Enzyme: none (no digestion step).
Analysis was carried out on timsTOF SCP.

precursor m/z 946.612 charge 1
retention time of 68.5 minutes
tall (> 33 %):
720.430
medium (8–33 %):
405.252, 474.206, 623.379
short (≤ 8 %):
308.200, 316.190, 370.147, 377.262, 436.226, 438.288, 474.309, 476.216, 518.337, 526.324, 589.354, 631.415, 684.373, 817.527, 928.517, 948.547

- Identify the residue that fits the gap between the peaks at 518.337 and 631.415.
  The interval measures 113.078 and matches leucine or isoleucine (L/I), residue mass 113.084.

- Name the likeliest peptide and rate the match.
  LLPPPLPSL
Assignment confidence: 0.99
Other contenders: none

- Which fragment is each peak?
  {"internal-LPP": 308.200, "y3": 316.190, "internal-LPPP": 405.252, "b5": 518.337, "y5": 526.324, "y6": 623.379, "b6": 631.415, "y7": 720.430}

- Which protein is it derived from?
  Protein SERAC1 (SERAC1, Q96JX3), residues 193 to 201.

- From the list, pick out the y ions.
  y3, y5, y6 and y7.

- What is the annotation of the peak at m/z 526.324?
  Assignment for m/z 526.324: y5, i.e. the last 5 residues (PLPSL), charge 1+.

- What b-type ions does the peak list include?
  b5 and b6.